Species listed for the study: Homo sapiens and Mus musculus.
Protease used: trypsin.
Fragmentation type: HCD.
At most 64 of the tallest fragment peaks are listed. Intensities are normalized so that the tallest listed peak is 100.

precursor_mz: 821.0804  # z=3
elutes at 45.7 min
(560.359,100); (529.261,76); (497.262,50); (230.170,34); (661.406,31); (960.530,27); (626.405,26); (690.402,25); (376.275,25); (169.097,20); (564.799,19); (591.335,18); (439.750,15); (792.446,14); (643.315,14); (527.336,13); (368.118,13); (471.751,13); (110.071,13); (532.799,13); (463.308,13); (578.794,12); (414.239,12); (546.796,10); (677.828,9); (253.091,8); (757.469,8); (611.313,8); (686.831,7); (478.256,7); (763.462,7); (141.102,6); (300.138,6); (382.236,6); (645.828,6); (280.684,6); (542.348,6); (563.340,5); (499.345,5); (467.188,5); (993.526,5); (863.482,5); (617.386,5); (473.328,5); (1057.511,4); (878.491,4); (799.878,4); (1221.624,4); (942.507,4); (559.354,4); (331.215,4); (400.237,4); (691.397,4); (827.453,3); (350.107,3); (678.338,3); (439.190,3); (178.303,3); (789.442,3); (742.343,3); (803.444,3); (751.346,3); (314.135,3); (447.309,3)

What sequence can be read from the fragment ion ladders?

The precursor at m/z 821.0804, charge 3+, has a neutral mass of 2460.219 Da.

Series: y; read from: C-terminus; start: water plus a proton (19.018):
y1 376.275: +357.257 = K(+229.16)
y2 463.308: +87.033 = S
y3 560.359: +97.051 = P
y4 661.406: +101.047 = T
y5 792.446: +131.040 = M
y6 863.482: +71.036 = A
y7 960.530: +97.048 = P
The last y ion falls 1500.70 short of MH+, which corresponds to unidentified residues

b series, read from the N-terminus, beginning at a proton (1.007):
b1 331.215: +330.208 = T with the terminal +229.16
b2 478.256: +147.041 = M(+15.99)
b3 591.335: +113.079 = L/I
b4 690.402: +99.067 = V
b5 827.453: +137.051 = H
b7 1057.511: +230.058 = possibly D + D

From b 1057.511, y 960.530 and the neutral mass: 444.19 = unidentified residues

Partial sequence: [TMT6plex]-TM[Oxidation]LVH[gap 230.058][gap 444.19]PAMTPSK[TMT6plex]. I and L are not distinguished.

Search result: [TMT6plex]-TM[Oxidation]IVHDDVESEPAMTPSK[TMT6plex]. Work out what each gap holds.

DD weighs 230.054, for the gap of 230.058.
VESE weighs 444.186, for the gap of 444.19.
Its calculated mass is 2460.228 Da, and the precursor gives 2460.219.

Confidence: high, 99%
What each peak is:
| m/z | ion |
|---|---|
| 376.275 | y1 |
| 463.308 | y2 |
| 560.359 | y3 |
| 280.684 | y3++ |
| 661.406 | y4 |
| 792.446 | y5 |
| 863.482 | y6 |
| 960.530 | y7 |
| 331.215 | b1 |
| 478.256 | b2 |
| 591.335 | b3 |
| 690.402 | b4 |
| 827.453 | b5 |
| 414.239 | b5++ |
| 471.751 | b6++ |
| 1057.511 | b7 |
| 529.261 | b7++ |
| 578.794 | b8++ |
| 643.315 | b9++ |
| 686.831 | b10++ |
| 751.346 | b11++ |
| 799.878 | b12++ |
| 542.348 | y3-H2O |
| 527.336 | b3-CH4SO |
| 626.405 | b4-CH4SO |
| 763.462 | b5-CH4SO |
| 878.491 | b6-CH4SO |
| 1221.624 | b9-CH4SO |
| 677.828 | b10-H2O++ |
| 742.343 | b11-H2O++ |
| 563.340 | a3 |
| 141.102 | internal-PA-CO |
| 169.097 | internal-PA |
| 253.091 | internal-HD |
| 300.138 | internal-PAM |
| 314.135 | internal-SEP |
| 368.118 | internal-HDD |
| 467.188 | internal-VHDD |
| 110.071 | immonium H |
| 230.170 | whole tag |